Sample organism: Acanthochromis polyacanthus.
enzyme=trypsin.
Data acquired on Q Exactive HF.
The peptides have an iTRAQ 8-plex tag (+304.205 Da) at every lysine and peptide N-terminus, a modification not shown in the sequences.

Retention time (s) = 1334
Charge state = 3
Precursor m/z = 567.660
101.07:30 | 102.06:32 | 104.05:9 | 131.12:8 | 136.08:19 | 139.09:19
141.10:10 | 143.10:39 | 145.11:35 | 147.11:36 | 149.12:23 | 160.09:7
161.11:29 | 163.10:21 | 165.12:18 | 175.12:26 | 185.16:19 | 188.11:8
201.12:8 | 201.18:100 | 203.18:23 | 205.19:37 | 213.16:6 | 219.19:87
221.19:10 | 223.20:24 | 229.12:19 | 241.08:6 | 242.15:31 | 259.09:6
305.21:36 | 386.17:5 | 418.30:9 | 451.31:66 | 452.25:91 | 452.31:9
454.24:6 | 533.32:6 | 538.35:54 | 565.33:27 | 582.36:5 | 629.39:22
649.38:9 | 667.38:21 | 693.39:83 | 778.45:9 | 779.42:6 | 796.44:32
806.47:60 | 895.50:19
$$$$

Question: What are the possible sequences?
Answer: M[Oxidation]LQLVEESK
Estimated probability: 0.99
Other candidates: -

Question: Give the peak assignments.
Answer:
- 451.31: y1
- 538.35: y2
- 667.38: y3
- 796.44: y4
- 895.50: y5
- 452.25: b1
- 565.33: b2
- 693.39: b3
- 806.47: b4
- 649.38: y3-18
- 629.39: b3-64
- 101.07: Q immonium
- 102.06: E immonium
- 104.05: M immonium
- 305.21: whole tag